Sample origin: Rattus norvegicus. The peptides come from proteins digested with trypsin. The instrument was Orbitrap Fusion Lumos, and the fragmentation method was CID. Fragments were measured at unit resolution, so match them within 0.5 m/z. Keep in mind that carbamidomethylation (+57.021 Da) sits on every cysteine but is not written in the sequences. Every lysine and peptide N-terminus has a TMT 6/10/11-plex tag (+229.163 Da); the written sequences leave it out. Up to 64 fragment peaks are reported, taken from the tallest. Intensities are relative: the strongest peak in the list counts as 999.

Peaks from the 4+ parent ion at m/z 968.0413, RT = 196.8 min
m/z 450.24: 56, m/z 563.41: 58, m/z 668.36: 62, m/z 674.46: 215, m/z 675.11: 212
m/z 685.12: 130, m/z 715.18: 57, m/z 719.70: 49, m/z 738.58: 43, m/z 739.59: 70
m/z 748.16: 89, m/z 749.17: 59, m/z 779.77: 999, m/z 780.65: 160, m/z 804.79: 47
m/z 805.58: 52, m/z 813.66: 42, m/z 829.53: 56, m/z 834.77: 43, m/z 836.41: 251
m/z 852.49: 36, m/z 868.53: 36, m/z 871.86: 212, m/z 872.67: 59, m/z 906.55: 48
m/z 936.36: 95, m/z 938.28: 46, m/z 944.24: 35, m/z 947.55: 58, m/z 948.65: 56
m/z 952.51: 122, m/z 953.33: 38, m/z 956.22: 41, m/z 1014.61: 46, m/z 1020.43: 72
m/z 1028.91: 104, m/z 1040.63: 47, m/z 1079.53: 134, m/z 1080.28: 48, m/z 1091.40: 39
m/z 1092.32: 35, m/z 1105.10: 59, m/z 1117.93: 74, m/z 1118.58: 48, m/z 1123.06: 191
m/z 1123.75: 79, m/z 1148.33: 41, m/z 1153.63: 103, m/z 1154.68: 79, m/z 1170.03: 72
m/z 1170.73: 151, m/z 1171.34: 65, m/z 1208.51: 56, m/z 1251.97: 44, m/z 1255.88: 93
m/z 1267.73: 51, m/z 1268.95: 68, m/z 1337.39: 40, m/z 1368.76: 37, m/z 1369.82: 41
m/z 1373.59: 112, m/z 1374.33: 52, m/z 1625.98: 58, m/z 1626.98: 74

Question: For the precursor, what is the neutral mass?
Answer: 3868.136 Da, where the mass equals 4 times (m/z − 1.00728).

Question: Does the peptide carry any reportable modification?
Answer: No, nothing to report.

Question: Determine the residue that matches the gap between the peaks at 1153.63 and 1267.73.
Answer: Between the peaks lies a gap of 114.10, matching asparagine (N), for which the residue mass is 114.04.

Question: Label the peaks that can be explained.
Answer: 829.53 (y6), 674.46 (y11++), 779.77 (y13++), 836.41 (y14++), 871.86 (y15++), 936.36 (y16++), 1028.91 (y18++), 1079.53 (y19++), 1123.06 (y20++), 738.58 (b4), 852.49 (b5), 1040.63 (b7), 1153.63 (b8), 1267.73 (b9), 1368.76 (b10), 685.12 (b10++), 1625.98 (b13), 1374.33 (b25++), 563.41 (a3), 1154.68 (b8 isotope)

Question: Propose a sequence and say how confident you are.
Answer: LTFFNSTLNTSGLSTQGEALPIPGAHRPGVVTK
Confidence in the match: 99%
Other candidates: nothing close

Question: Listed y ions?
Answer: y6, y11, y13, y14, y15, y16, y18, y19 and y20.